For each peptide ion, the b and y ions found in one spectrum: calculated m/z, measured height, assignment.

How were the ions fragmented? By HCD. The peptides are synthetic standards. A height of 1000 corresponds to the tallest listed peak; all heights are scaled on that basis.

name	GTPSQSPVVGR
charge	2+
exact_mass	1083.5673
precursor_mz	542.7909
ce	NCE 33
Mass       intensity  Ion
================================
463.756    1000       y9 2+
614.362    341        y6
527.330    327        y5
829.453    287        y8
742.421    220        y7
926.505    153        y9
232.140    69         y2
159.076    45         b2
331.209    28         y3
175.119    27         y1
371.714    15         y7 2+
264.169    15         y5 2+
514.280    12         y10 2+
415.230    9          y8 2+
343.161    7          b4
471.220    6          b5
558.252    5          b6
256.129    4          b3
307.685    3          y6 2+
910.463    3          b10
$$$$

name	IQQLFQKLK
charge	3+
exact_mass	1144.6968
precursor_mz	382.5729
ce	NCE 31
Mass       intensity  Ion
================================
663.419    1000       y5
147.113    683        y1
260.197    583        y2
388.292    554        y3
242.150    507        b2
516.350    506        y4
776.503    472        y6
370.208    435        b3
332.213    180        y5 2+
388.755    101        y6 2+
483.293    90         b4
886.515    26         b7
904.561    18         y7
$$$$

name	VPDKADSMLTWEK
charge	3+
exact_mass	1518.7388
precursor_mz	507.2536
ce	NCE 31
Mass       intensity  Ion
================================
710.842    1000       y12 2+
563.282    556        y4
147.113    396        y1
676.366    381        y5
276.155    231        y2
662.316    229        y11 2+
604.803    220        y10 2+
462.235    203        y3
1080.503   167        y9
1009.466   160        y8
894.439    110        y7
197.128    76         b2
844.387    73         b8
807.407    71         y6
282.145    48         y4 2+
713.346    37         b7
479.239    34         b9 2+
$$$$

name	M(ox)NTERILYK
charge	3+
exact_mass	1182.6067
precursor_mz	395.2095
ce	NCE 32
Mass       intensity  Ion
================================
147.113    1000       y1
310.176    749        y2
461.771    271        y7 2+
411.248    246        y6 2+
423.260    145        y3
346.726    140        y5 2+
518.793    114        y8 2+
874.445    73         b7
821.488    60         y6
262.086    53         b2
536.344    41         y4
761.361    29         b6
324.642    21         b5 2+
692.445    21         y5
$$$$

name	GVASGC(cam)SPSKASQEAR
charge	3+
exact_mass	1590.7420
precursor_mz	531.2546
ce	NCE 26
Mass       intensity  Ion
================================
718.333    1000       y14 2+
682.815    417        y13 2+
639.299    193        y12 2+
157.097    123        b2
709.322    61         b15 2+
530.773    41         y10 2+
228.134    40         b3
610.788    35         y11 2+
487.257    23         y9 2+
246.156    19         y2
973.506    14         y9
315.166    12         b4
673.804    11         b14 2+
590.289    10         y5
661.326    10         y6
503.257    6          y4
375.199    4          y3
1060.538   4          y10
175.119    3          y1
876.453    2          y8
789.421    2          y7
438.730    2          y8 2+
372.188    2          b5
395.214    1          y7 2+
295.648    1          y5 2+
501.737    1          b11 2+
532.218    1          b6
619.250    1          b7
$$$$

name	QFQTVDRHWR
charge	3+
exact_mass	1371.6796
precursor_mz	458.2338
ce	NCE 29
Mass       intensity  Ion
================================
485.254    1000       y7 2+
549.284    768        y8 2+
327.683    411        y4 2+
434.730    290        y6 2+
622.818    226        y9 2+
385.196    189        y5 2+
175.119    168        y1
498.257    118        y3
361.198    86         y2
276.134    67         b2
599.791    20         b9 2+
249.632    18         y3 2+
654.358    9          y4
$$$$

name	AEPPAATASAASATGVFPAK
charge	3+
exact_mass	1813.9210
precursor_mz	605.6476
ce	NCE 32
Mass       intensity  Ion
================================
315.203    1000       y3
201.087    514        b2
462.271    468        y4
807.928    462        y18 2+
147.113    286        y1
618.361    273        y6
719.409    255        y7
877.478    204        y9
790.446    137        y8
561.340    104        y5
218.150    78         y2
948.515    67         y10
675.357    48         y15 2+
759.402    46         y17 2+
1019.552   35         y11
298.140    32         b3
1106.584   30         y12
796.384    28         b9
537.267    28         b6
867.421    25         b10
395.193    24         b4
709.352    22         b8
638.314    18         b7
1096.527   17         b13
$$$$

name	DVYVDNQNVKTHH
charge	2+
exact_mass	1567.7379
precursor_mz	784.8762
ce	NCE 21
Mass       intensity  Ion
================================
677.829    1000       y11 2+
156.077    734        y1
378.166    586        b3
1092.518   411        y9
596.297    407        y10 2+
522.278    350        y4
727.363    303        y12 2+
707.341    301        b12 2+
394.183    274        y3
977.491    258        y8
1413.676   198        b12
489.249    194        y8 2+
477.234    165        b4
546.763    158        y9 2+
1047.474   141        b9
592.261    135        b5
735.390    128        y6
1191.587   127        y10
215.103    121        b2
293.136    103        y2
863.448    86         y7
834.363    80         b7
621.347    79         y5
1276.617   46         b11
948.406    32         b8
$$$$

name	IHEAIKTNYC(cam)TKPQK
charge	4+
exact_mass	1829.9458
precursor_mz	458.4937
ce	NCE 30
Mass       intensity  Ion
================================
573.294    1000       y14 3+
251.150    540        b2
147.113    498        y1
451.230    415        b4
570.279    363        y9 2+
372.224    339        y3
527.608    229        y13 3+
423.220    190        y10 3+
226.119    171        b4 2+
519.755    169        y8 2+
564.314    160        b5
761.397    141        y6
$$$$

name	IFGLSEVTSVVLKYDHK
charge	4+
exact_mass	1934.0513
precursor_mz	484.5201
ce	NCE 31
Mass       intensity  Ion
================================
595.332    1000       y10 2+
284.172    420        y2
544.809    328        y9 2+
644.867    261        y11 2+
647.340    222        b6
803.441    207        y6
318.181    204        b3
147.113    202        y1
902.509    174        y7
261.160    166        b2
501.293    153        y8 2+
451.758    145        y7 2+
562.262    125        y4
690.357    115        y5
431.265    112        b4
$$$$

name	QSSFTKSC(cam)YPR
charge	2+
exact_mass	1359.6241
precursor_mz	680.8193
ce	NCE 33
Mass       intensity  Ion
================================
682.298    1000       y5
911.440    550        y7
810.393    542        y6
1145.541   339        y9
1058.509   269        y8
616.790    232        y10 2+
573.274    232        y9 2+
216.098    212        b2
272.172    208        y2
595.266    182        y4
456.224    148        y7 2+
1232.573   118        y10
435.235    103        y3
405.700    96         y6 2+
175.119    93         y1
303.130    85         b3
529.758    84         y8 2+
1089.467   18         b9
450.198    17         b4
$$$$